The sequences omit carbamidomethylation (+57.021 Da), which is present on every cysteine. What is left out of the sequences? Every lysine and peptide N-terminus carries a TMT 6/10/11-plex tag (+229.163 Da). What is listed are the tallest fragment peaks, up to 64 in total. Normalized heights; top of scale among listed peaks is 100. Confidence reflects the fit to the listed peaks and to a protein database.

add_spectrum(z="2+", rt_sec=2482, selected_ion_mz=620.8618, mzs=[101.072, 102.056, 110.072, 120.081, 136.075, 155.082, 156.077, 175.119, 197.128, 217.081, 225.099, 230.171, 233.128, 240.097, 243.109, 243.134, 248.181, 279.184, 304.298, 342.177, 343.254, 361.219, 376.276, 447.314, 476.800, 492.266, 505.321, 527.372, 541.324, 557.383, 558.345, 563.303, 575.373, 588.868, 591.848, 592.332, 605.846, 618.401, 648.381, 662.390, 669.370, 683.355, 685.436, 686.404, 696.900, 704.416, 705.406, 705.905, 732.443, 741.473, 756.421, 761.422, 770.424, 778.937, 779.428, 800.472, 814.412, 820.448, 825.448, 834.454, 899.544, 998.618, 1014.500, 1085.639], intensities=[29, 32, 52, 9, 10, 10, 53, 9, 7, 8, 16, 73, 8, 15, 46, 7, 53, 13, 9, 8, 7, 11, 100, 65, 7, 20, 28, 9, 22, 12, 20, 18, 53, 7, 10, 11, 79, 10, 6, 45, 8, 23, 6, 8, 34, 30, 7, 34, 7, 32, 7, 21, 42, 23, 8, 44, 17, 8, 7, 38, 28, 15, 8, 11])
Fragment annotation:
| m/z | ion |
|---|---|
| 156.077 | y(1) +H |
| 243.109 | y(2) +S |
| 342.177 | y(3) +V |
| 343.254 | b(1) +I |
| 557.383 | b(3) +TL |
| 685.436 | b(4) +Q |
| 800.472 | b(5) +D |
| 899.544 | b(6) +V |
| 998.618 | b(7) +V |
| 1085.639 | b(8) +S |
| 225.099 | y(2)-H2O |
| 101.072 | imm. Q |
| 110.072 | imm. H |
| 230.171 | tag ion |
Peptide: ITLQDVVSH - 0.99
PTMs: only the fixed ones
Calculated mass: 1239.7026 Da
Precursor error: +5.2 ppm
Share of listed intensity explained: 27%
Protein: IQ motif containing GTPase activating protein 1 (Iqgap1, A0A8I6AJK7)
Location: 1044-1052
Taxon: Rattus norvegicus
Neutral mass: 1239.709 Da
Specificity: one end was not made by the enzyme
Order taken from the database: T2-L3

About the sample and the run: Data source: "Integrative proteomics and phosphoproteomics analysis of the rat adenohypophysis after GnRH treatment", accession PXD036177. Derived from Rattus norvegicus. Experimental condition: material: adenohypophysis; multiplexed conditions: negative control and GnRH (gonadorelin) treated. Digestion enzyme: trypsin. These are HCD spectra acquired on Q Exactive HF.